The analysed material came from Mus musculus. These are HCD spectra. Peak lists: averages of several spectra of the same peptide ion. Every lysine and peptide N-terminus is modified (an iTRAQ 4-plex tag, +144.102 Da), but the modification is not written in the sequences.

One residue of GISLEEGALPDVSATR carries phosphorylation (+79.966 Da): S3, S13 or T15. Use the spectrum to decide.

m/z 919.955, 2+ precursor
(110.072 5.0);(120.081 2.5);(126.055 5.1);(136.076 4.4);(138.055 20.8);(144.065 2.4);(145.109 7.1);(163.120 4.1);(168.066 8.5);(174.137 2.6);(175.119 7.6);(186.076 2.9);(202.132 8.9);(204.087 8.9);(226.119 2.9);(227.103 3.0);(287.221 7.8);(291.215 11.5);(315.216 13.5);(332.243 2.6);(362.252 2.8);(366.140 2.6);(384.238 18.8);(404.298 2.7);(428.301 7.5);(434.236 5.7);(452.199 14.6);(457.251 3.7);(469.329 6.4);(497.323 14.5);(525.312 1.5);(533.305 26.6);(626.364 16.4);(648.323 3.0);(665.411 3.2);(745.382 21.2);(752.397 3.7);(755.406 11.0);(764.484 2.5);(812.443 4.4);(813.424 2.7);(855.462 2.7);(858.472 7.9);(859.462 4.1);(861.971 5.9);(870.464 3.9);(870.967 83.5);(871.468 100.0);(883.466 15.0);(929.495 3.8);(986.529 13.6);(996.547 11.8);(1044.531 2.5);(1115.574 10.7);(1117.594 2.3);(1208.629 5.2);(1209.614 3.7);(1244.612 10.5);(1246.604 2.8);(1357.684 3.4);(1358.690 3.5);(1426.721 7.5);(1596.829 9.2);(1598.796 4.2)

Modification site S3, peptide GIS(ph)LEEGALPDVSATR. With the modification on S3 there is a fit to y5 at 533.305, y7 at 745.382 and y10 at 986.529; with it on S13 there is not. Looking at y5 at 533.305, y7 at 745.382 and y10 at 986.529, the match is with S3, not with T15.

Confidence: 99%
Peak assignments:
- 145.109: tag ion
- 174.137: a1
- 175.119: y1
- 202.132: b1
- 287.221: a2
- 315.216: b2
- 384.238: b3-98
- 434.236: y4
- 497.323: b4-98
- 533.305: y5
- 626.364: b5-98
- 648.323: y6
- 745.382: y7
- 755.406: b6-98
- 812.443: b7-98
- 858.472: y8
- 859.462: y8 isotope
- 870.967: precursor-98^2+
- 871.468: precursor-98^2+ isotope
- 883.466: b8-98
- 929.495: y9
- 986.529: y10
- 996.547: b9-98
- 1115.574: y11
- 1208.629: b11-98
- 1209.614: b11-98 isotope
- 1244.612: y12
- 1357.684: y13
- 1358.690: y13 isotope
- 1426.721: y14-98